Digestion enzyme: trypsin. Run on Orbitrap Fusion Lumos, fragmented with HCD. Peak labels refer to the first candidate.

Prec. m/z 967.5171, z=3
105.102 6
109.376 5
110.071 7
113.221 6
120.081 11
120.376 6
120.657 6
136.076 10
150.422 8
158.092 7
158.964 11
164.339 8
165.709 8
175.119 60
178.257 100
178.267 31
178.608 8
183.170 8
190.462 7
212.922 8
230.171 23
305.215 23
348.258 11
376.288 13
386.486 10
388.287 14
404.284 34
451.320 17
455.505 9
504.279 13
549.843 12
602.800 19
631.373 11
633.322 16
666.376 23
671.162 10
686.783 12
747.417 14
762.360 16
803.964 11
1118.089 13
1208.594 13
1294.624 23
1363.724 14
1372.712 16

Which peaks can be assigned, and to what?
175.119 is y1 | 504.279 is y4 | 633.322 is y5 | 762.360 is y6 | 1294.624 is y11 | 1118.089 is y16++ | 404.284 is b1 | 666.376 is b3 | 549.843 is b4++ | 631.373 is b5++ | 747.417 is b7++ | 803.964 is b8++ | 1363.724 is b18++ | 158.092 is y1-NH3 | 376.288 is a1 | 120.081 is imm F | 136.076 is imm Y | 305.215 is tag ion

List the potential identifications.
(tmtpro)-VFDK(tmtpro)YMTISGFQIEETIDR
Estimated probability: 99%

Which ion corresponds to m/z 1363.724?
Ion: b18++. m/z: 1363.724. Corresponds to the first 18 residues (VFDKYMTISGFQIEETID), charge 2+.